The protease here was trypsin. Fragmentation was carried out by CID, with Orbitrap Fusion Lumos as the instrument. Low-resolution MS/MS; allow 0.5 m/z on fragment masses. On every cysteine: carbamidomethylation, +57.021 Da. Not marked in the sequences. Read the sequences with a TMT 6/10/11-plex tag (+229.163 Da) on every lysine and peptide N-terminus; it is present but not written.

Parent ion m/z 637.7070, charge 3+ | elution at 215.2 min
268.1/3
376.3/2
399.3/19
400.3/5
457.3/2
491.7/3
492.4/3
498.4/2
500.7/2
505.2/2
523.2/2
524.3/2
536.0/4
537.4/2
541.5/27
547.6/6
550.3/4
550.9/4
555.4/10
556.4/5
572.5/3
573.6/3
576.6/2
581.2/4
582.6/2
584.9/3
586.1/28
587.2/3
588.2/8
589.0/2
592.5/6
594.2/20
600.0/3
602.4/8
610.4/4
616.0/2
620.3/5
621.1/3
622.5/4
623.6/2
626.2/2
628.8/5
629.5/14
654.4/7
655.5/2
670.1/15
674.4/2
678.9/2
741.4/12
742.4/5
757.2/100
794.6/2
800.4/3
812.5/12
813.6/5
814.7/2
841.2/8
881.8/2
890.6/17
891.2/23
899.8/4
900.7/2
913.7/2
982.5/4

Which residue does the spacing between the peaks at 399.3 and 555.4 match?
It works out to 156.1, which fits arginine (R) (residue mass 156.1).

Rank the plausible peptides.
QIDDVLSVASVRPAVL (0.99)

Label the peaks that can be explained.
y4 = 399.3; y5 = 555.4; y6 = 654.4; y7 = 741.4; y8 = 812.5; b5 = 800.4; b6 = 913.7; b8²⁺ = 550.3; b9²⁺ = 586.1; b10²⁺ = 629.5; b12²⁺ = 757.2; b15²⁺ = 890.6; b7-H2O = 982.5; b8-H2O²⁺ = 541.5; b11-H2O²⁺ = 670.1; y4 M+1 = 400.3; y6 M+1 = 655.5; y7 M+1 = 742.4; y8 M+1 = 813.6